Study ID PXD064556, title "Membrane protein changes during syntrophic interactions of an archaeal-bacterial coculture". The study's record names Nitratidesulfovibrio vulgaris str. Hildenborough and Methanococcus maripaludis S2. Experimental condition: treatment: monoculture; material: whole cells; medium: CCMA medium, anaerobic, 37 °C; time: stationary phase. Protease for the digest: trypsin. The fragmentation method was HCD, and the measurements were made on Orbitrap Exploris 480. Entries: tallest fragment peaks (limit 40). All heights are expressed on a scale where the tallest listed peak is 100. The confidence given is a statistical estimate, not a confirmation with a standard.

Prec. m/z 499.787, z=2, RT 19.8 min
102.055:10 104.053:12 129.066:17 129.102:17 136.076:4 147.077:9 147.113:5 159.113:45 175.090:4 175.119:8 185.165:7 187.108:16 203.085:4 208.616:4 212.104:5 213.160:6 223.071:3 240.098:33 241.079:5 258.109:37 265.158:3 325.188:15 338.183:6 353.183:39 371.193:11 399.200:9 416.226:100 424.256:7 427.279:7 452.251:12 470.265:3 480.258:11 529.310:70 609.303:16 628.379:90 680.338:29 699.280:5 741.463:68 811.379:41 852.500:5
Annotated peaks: {"y(1)": 175.119, "y(4)": 416.226, "y(4)++": 208.616, "y(5)": 529.310, "y(5)++": 265.158, "y(6)": 628.379, "y(7)": 741.463, "b(2)": 258.109, "b(3)": 371.193, "b(4)": 470.265, "y(4)-NH3": 399.200, "y(8)-NH3": 852.500, "b(2)-H2O": 240.098, "b(2)-NH3": 241.079, "b(3)-H2O": 353.183, "b(4)-H2O": 452.251, "a(1)": 102.055, "int. IV-CO": 185.165, "int. IV": 213.160}
Plausible peptides:
* EQIVLPSGR, probability 99%
Modifications: none
Chemical formula: C43H75N13O14
Matched intensity: 65%
Bond coverage: 5 of 8
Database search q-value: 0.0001
Protein: Large ribosomal subunit protein uL1 (rpl1, Q6M0L0)
Location: 46-54
Order taken from the database: E1-Q2, P6-G8
Probably mixed in: SVMAESFAR (2+, m/z 499.24): b(2) 187.108, y(4) 480.258, y(5) 609.303, y(6) 680.338, y(7) 811.379